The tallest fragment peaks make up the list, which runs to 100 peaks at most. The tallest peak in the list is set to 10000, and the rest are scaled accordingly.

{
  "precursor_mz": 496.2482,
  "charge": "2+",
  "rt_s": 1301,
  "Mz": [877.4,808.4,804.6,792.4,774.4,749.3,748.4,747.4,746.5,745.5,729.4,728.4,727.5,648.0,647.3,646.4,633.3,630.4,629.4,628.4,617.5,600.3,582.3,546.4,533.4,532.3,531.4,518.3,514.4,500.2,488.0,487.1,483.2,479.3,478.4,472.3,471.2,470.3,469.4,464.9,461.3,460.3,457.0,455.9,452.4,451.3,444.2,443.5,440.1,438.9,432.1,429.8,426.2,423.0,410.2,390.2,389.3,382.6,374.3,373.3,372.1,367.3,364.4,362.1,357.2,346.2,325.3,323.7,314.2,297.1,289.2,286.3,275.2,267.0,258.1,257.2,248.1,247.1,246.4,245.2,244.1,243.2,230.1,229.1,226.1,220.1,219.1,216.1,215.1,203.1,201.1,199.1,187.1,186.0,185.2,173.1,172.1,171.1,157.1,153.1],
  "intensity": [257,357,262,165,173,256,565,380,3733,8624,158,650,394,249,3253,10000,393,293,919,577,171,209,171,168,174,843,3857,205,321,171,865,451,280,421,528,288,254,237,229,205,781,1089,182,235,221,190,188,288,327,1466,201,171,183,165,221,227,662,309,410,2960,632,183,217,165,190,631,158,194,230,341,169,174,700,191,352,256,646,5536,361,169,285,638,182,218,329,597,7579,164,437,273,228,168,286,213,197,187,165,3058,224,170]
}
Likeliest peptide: DMVDAANKK [99%]
Modified residues: none; Chemical formula: C40H70N12O15S; Explained intensity: 68%; Cleavages seen: 7 of 8; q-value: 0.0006
Assignments: y2 = 275.2 | y3 = 389.3 | y4 = 460.3 | y5 = 531.4 | y6 = 646.4 | y7 = 745.5 | y7²⁺ = 373.3 | y8²⁺ = 438.9 | b2 = 247.1 | b3 = 346.2 | y2-H2O = 257.2 | y6-H2O = 628.4 | y6-NH3 = 629.4 | y7-H2O = 727.5 | y7-NH3 = 728.4 | b2-H2O = 229.1 | a2 = 219.1 | y3 M+1 = 390.2 | y6-NH3 M+1 = 630.4 | y6 M+1 = 647.3 | y7-NH3 M+1 = 729.4 | y7 M+1 = 746.5

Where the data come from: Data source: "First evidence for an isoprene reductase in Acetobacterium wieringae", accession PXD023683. Recorded for this sample: organism: enrichment culture (Acetobacterium wieringae and Comamonas sp.); material: cells; medium: H2/bicarbonate minimal medium; treatment: isoprene; time: 10 days. The protease used was trypsin. Acquisition details: instrument Orbitrap Fusion Lumos, fragmentation HCD. Expect fragment mass errors of up to 0.5 m/z.